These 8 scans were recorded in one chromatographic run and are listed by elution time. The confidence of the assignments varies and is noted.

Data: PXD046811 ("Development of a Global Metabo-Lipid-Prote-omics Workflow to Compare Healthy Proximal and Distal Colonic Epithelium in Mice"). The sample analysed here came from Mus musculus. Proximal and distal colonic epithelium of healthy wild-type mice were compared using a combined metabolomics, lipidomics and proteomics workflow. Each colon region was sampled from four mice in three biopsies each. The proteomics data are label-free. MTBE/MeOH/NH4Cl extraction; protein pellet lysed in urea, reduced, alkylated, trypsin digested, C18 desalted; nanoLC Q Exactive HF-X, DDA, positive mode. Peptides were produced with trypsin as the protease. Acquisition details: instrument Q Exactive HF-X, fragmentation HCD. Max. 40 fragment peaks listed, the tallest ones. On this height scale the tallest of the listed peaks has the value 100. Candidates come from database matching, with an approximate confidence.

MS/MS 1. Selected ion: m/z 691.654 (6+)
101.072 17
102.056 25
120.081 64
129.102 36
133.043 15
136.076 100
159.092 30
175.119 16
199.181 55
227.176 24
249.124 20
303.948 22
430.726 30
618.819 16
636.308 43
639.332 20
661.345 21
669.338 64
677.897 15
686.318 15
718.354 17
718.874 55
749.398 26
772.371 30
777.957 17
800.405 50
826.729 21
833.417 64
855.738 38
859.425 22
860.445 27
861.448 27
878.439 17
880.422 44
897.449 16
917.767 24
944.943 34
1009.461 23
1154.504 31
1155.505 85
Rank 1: FEDRIPTYEDQWSYYDDKQPYQPRPFENQHPR - 90%
What each peak is:
101.072 17 imm Q
102.056 25 imm E
120.081 64 imm F
129.102 36 unassigned
133.043 15 unassigned
136.076 100 imm Y
159.092 30 imm W
175.119 16 y1
199.181 55 unassigned
227.176 24 unassigned
249.124 20 a2
303.948 22 unassigned
430.726 30 unassigned
618.819 16 unassigned
636.308 43 unassigned
639.332 20 y10^2+
661.345 21 unassigned
669.338 64 unassigned
677.897 15 unassigned
686.318 15 unassigned
718.354 17 unassigned
718.874 55 unassigned
749.398 26 unassigned
772.371 30 y18^3+
777.957 17 unassigned
800.405 50 unassigned
826.729 21 y19^3+
833.417 64 y13^2+
855.738 38 y20^3+
859.425 22 b7
860.445 27 unassigned
861.448 27 unassigned
878.439 17 unassigned
880.422 44 unassigned
897.449 16 y14^2+
917.767 24 y21^3+
944.943 34 unassigned
1009.461 23 unassigned
1154.504 31 unassigned
1155.505 85 unassigned

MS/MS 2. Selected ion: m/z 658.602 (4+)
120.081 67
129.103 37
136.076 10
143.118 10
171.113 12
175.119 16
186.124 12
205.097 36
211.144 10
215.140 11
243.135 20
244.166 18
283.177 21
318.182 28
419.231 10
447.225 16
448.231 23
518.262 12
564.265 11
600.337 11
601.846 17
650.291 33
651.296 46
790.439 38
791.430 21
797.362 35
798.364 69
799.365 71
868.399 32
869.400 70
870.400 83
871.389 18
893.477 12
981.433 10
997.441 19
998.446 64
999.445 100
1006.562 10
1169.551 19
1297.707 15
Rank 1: FKMPSFGVSAPGKPSLEASLEVGAPK - 60%
What each peak is:
120.081 67 imm F
129.103 37 y1-H2O
136.076 10 unassigned
143.118 10 unassigned
171.113 12 unassigned
175.119 16 unassigned
186.124 12 unassigned
205.097 36 unassigned
211.144 10 unassigned
215.140 11 unassigned
243.135 20 unassigned
244.166 18 y2
283.177 21 unassigned
318.182 28 unassigned
419.231 10 unassigned
447.225 16 unassigned
448.231 23 unassigned
518.262 12 b10-NH3^2+
564.265 11 unassigned
600.337 11 y6
601.846 17 unassigned
650.291 33 unassigned
651.296 46 unassigned
790.439 38 y16^2+
791.430 21 unassigned
797.362 35 unassigned
798.364 69 unassigned
799.365 71 unassigned
868.399 32 unassigned
869.400 70 unassigned
870.400 83 unassigned
871.389 18 unassigned
893.477 12 unassigned
981.433 10 unassigned
997.441 19 unassigned
998.446 64 unassigned
999.445 100 unassigned
1006.562 10 unassigned
1169.551 19 unassigned
1297.707 15 y13
Likely interfering peptide: FGIEAFSDC[Carbamidomethyl]LR/2 at m/z 657.81, with 175.119 [y1], 205.097 [b2], 318.182 [b3], 447.225 [b4], 448.231 [y3], 650.291 [y5], 797.362 [y6], 868.399 [y7], 997.441 [y8]

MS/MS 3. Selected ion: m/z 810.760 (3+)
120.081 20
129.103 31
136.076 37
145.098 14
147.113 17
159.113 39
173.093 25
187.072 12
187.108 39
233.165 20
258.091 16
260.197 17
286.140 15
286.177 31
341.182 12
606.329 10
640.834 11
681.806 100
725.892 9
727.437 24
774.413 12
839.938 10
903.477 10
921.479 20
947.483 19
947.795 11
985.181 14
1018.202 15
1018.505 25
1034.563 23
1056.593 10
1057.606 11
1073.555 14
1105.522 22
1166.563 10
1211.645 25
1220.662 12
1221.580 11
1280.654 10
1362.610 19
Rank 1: TAIGSFNGALSTVPVHEMGTTVIK - 60%
What each peak is:
120.081 20 imm F
129.103 31 y1-H2O
136.076 37 unassigned
145.098 14 a2
147.113 17 y1
159.113 39 unassigned
173.093 25 b2
187.072 12 unassigned
187.108 39 unassigned
233.165 20 unassigned
258.091 16 unassigned
260.197 17 y2
286.140 15 unassigned
286.177 31 b3
341.182 12 unassigned
606.329 10 y11^2+
640.834 11 unassigned
681.806 100 unassigned
725.892 9 unassigned
727.437 24 unassigned
774.413 12 unassigned
839.938 10 unassigned
903.477 10 unassigned
921.479 20 unassigned
947.483 19 unassigned
947.795 11 unassigned
985.181 14 unassigned
1018.202 15 unassigned
1018.505 25 unassigned
1034.563 23 unassigned
1056.593 10 unassigned
1057.606 11 unassigned
1073.555 14 unassigned
1105.522 22 unassigned
1166.563 10 unassigned
1211.645 25 y11
1220.662 12 unassigned
1221.580 11 unassigned
1280.654 10 unassigned
1362.610 19 unassigned

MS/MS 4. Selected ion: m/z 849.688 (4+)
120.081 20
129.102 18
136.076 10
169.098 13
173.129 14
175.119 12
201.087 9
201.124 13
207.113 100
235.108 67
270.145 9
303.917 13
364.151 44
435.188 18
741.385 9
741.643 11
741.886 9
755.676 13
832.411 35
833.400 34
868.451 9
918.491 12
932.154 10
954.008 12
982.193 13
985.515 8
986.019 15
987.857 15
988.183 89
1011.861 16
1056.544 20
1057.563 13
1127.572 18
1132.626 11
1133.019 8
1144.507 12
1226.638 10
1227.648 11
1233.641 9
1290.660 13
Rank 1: SFEAPATINSASLHPEKEFLVAGGEDFKLYK - 60%
What each peak is:
120.081 20 imm F
129.102 18 y1-H2O
136.076 10 imm Y
169.098 13 internal AP
173.129 14 internal SL-CO
175.119 12 unassigned
201.087 9 internal EA
201.124 13 internal SL
207.113 100 a2
235.108 67 b2
270.145 9 internal PAT
303.917 13 unassigned
364.151 44 b3
435.188 18 b4
741.385 9 unassigned
741.643 11 unassigned
741.886 9 unassigned
755.676 13 unassigned
832.411 35 unassigned
833.400 34 unassigned
868.451 9 unassigned
918.491 12 unassigned
932.154 10 unassigned
954.008 12 unassigned
982.193 13 unassigned
985.515 8 y17^2+
986.019 15 y17^2+ iso1
987.857 15 y27^3+
988.183 89 unassigned
1011.861 16 unassigned
1056.544 20 y9
1057.563 13 unassigned
1127.572 18 y10
1132.626 11 unassigned
1133.019 8 unassigned
1144.507 12 unassigned
1226.638 10 y11
1227.648 11 y11 iso1
1233.641 9 unassigned
1290.660 13 unassigned

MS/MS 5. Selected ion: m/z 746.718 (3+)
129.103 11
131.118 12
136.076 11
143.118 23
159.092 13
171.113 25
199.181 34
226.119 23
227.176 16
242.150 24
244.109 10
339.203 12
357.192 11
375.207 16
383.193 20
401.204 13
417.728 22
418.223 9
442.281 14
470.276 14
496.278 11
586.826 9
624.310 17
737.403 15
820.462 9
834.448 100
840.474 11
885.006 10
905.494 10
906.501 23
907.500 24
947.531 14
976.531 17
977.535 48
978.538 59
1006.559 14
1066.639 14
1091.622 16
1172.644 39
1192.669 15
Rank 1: LQLDYVDLYIMHYPVPMK - 60%
What each peak is:
129.103 11 y1-H2O
131.118 12 unassigned
136.076 11 imm Y
143.118 23 unassigned
159.092 13 unassigned
171.113 25 unassigned
199.181 34 unassigned
226.119 23 unassigned
227.176 16 unassigned
242.150 24 b2
244.109 10 unassigned
339.203 12 unassigned
357.192 11 unassigned
375.207 16 y3
383.193 20 unassigned
401.204 13 unassigned
417.728 22 unassigned
418.223 9 unassigned
442.281 14 unassigned
470.276 14 unassigned
496.278 11 unassigned
586.826 9 unassigned
624.310 17 unassigned
737.403 15 unassigned
820.462 9 unassigned
834.448 100 unassigned
840.474 11 unassigned
885.006 10 unassigned
905.494 10 unassigned
906.501 23 unassigned
907.500 24 unassigned
947.531 14 unassigned
976.531 17 unassigned
977.535 48 unassigned
978.538 59 unassigned
1006.559 14 unassigned
1066.639 14 unassigned
1091.622 16 unassigned
1172.644 39 unassigned
1192.669 15 unassigned
Likely interfering peptide: LLGWIQNKLPQLPITNFSR/3 at m/z 746.76, with 227.176 [b2], 470.276 [b4], 624.310 [y5], 834.448 [y7], 947.531 [y8], 1066.639 [b9], 1172.644 [y10]

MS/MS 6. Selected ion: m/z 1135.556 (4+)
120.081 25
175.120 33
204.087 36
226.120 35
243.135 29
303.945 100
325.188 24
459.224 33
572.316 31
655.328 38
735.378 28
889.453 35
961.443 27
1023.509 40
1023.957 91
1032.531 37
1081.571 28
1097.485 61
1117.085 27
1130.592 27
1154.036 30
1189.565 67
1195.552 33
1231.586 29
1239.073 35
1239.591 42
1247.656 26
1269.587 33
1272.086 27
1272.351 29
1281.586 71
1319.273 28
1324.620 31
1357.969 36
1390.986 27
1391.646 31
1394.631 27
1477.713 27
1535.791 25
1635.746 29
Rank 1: MKQHAAVLEEGILDPETTVVAIFPSPMMYAGPTEVQWHC[Carbamidomethyl]R - 60%
What each peak is:
120.081 25 imm F
175.120 33 y1
204.087 36 unassigned
226.120 35 internal AGP
243.135 29 unassigned
303.945 100 unassigned
325.188 24 unassigned
459.224 33 unassigned
572.316 31 unassigned
655.328 38 b18^3+
735.378 28 unassigned
889.453 35 unassigned
961.443 27 unassigned
1023.509 40 b19-NH3^2+
1023.957 91 y17^2+
1032.531 37 unassigned
1081.571 28 b20^2+
1097.485 61 y18^2+
1117.085 27 b21^2+
1130.592 27 unassigned
1154.036 30 y19^2+
1189.565 67 y20^2+
1195.552 33 y9-NH3
1231.586 29 unassigned
1239.073 35 y21^2+
1239.591 42 unassigned
1247.656 26 unassigned
1269.587 33 y10
1272.086 27 unassigned
1272.351 29 unassigned
1281.586 71 unassigned
1319.273 28 unassigned
1324.620 31 unassigned
1357.969 36 unassigned
1390.986 27 unassigned
1391.646 31 unassigned
1394.631 27 unassigned
1477.713 27 unassigned
1535.791 25 b14
1635.746 29 unassigned

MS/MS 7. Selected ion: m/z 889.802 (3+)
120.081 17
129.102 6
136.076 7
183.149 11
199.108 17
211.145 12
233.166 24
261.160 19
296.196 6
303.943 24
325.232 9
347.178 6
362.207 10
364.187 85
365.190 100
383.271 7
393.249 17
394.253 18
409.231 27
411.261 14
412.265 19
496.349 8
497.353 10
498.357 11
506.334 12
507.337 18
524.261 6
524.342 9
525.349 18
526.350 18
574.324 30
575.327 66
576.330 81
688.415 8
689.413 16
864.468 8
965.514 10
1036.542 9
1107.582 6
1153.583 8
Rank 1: FITPESTVMLLEAQAATGGIIDPHR - 90%
What each peak is:
120.081 17 imm F
129.102 6 unassigned
136.076 7 unassigned
183.149 11 unassigned
199.108 17 unassigned
211.145 12 unassigned
233.166 24 a2
261.160 19 b2
296.196 6 unassigned
303.943 24 unassigned
325.232 9 unassigned
347.178 6 unassigned
362.207 10 b3
364.187 85 unassigned
365.190 100 unassigned
383.271 7 unassigned
393.249 17 unassigned
394.253 18 unassigned
409.231 27 y3
411.261 14 unassigned
412.265 19 unassigned
496.349 8 unassigned
497.353 10 unassigned
498.357 11 unassigned
506.334 12 unassigned
507.337 18 unassigned
524.261 6 y4
524.342 9 unassigned
525.349 18 unassigned
526.350 18 unassigned
574.324 30 unassigned
575.327 66 unassigned
576.330 81 unassigned
688.415 8 unassigned
689.413 16 unassigned
864.468 8 y8
965.514 10 y9
1036.542 9 y10
1107.582 6 y11
1153.583 8 y22^2+

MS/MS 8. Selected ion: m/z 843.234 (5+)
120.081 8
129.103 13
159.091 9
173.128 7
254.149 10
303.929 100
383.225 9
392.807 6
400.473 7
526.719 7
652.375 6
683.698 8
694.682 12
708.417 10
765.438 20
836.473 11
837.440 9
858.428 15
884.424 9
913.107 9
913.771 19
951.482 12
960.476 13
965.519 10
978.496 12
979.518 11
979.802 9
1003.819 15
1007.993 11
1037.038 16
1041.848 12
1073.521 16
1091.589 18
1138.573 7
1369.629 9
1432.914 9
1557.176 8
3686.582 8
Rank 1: KYSVWIGGSILASLSTFQQMWISKQEYDEAGPSIVHR - 90%
What each peak is:
120.081 8 imm F
129.103 13 unassigned
159.091 9 imm W
173.128 7 unassigned
254.149 10 unassigned
303.929 100 unassigned
383.225 9 y7^2+
392.807 6 unassigned
400.473 7 unassigned
526.719 7 unassigned
652.375 6 unassigned
683.698 8 unassigned
694.682 12 unassigned
708.417 10 y6
765.438 20 y7
836.473 11 y8
837.440 9 unassigned
858.428 15 y15^2+
884.424 9 unassigned
913.107 9 y23^3+
913.771 19 unassigned
951.482 12 unassigned
960.476 13 unassigned
965.519 10 y9
978.496 12 b9
979.518 11 unassigned
979.802 9 y25^3+
1003.819 15 unassigned
1007.993 11 y17^2+
1037.038 16 unassigned
1041.848 12 unassigned
1073.521 16 y18^2+
1091.589 18 b10
1138.573 7 unassigned
1369.629 9 unassigned
1432.914 9 unassigned
1557.176 8 unassigned
3686.582 8 unassigned